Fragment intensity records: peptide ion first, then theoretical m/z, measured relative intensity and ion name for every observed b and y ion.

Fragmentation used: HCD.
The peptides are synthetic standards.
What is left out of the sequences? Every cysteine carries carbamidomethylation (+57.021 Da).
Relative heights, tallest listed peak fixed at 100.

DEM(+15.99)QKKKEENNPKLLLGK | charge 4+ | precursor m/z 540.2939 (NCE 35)
147.113 Th, 92 y1
159.113 Th, 2 y3++
204.134 Th, 100 y2
245.077 Th, 48 b2
272.197 Th, 2 y5++
317.218 Th, 48 y3
336.244 Th, 1 y6++
384.771 Th, 30 y7++
392.112 Th, 9 b3
430.302 Th, 31 y4
441.792 Th, 3 y8++
452.731 Th, 10 b7++
461.605 Th, 12 y12+++
464.214 Th, 3 b11+++
498.814 Th, 7 y9++
504.303 Th, 15 y13+++
517.253 Th, 6 b8++
520.171 Th, 2 b4
539.263 Th, 5 b13+++
543.386 Th, 57 y5
547.002 Th, 10 y14+++
563.335 Th, 9 y10++
576.958 Th, 10 b14+++
581.774 Th, 5 b9++
589.688 Th, 8 y15+++
614.652 Th, 7 b15+++
627.856 Th, 21 y11++
638.700 Th, 36 y16+++
638.796 Th, 7 b10++
652.347 Th, 4 b16+++
671.354 Th, 5 b17+++
671.481 Th, 8 y6
691.904 Th, 14 y12++
695.817 Th, 22 b11++
744.343 Th, 7 b12++
755.951 Th, 5 y13++
768.534 Th, 9 y7
808.391 Th, 7 b13++
819.999 Th, 3 y14++
864.933 Th, 6 b14++
921.475 Th, 3 b15++

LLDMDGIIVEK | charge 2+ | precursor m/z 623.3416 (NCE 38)
147.113 Th, 42 y1
227.175 Th, 65 b2
276.155 Th, 61 y2
342.202 Th, 74 b3
375.224 Th, 100 y3
488.308 Th, 82 y4
588.270 Th, 2 b5
601.392 Th, 6 y5
645.291 Th, 44 b6
658.413 Th, 45 y6
758.375 Th, 5 b7
773.440 Th, 33 y7
904.481 Th, 24 y8
1019.508 Th, 47 y9
1132.592 Th, 10 y10

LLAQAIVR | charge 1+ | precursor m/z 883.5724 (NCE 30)
175.119 Th, 100 y1
227.175 Th, 12 b2
274.187 Th, 10 y2
298.213 Th, 15 b3
426.271 Th, 28 b4
458.309 Th, 18 y4
497.308 Th, 94 b5
610.392 Th, 39 b6

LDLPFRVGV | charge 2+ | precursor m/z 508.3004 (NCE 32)
175.108 Th, 2 y2
229.118 Th, 25 b2
337.703 Th, 30 y6++
342.202 Th, 2 b3
394.245 Th, 6 y7++
430.277 Th, 3 y4
577.346 Th, 14 y5
674.398 Th, 100 y6
787.482 Th, 15 y7
902.509 Th, 13 y8

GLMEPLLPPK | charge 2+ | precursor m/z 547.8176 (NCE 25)
147.113 Th, 2 y1
171.113 Th, 19 b2
244.166 Th, 5 y2
302.153 Th, 18 b3
332.723 Th, 20 y6++
341.218 Th, 100 y3
431.196 Th, 15 b4
454.302 Th, 5 y4
462.765 Th, 24 y8++
567.386 Th, 2 y5
641.333 Th, 4 b6
664.439 Th, 99 y6
754.417 Th, 32 b7
793.482 Th, 40 y7
851.470 Th, 2 b8
924.522 Th, 55 y8

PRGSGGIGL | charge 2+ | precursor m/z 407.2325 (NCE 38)
132.102 Th, 63 y1
189.123 Th, 45 y2
254.161 Th, 11 b2
256.632 Th, 1 b6++
311.183 Th, 1 b3
455.236 Th, 4 b5
512.258 Th, 100 b6
625.342 Th, 9 b7
682.363 Th, 16 b8

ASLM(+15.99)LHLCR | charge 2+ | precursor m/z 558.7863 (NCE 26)
159.076 Th, 4 b2
175.119 Th, 23 y1
272.160 Th, 8 b3
293.150 Th, 4 y4++
335.150 Th, 38 y2
419.196 Th, 27 b4
423.210 Th, 38 y6++
448.234 Th, 54 y3
479.752 Th, 88 y7++
523.268 Th, 51 y8++
532.280 Th, 11 b5
585.293 Th, 100 y4
669.339 Th, 23 b6
698.377 Th, 67 y5
782.423 Th, 24 b7
845.412 Th, 38 y6
942.454 Th, 10 b8
958.496 Th, 6 y7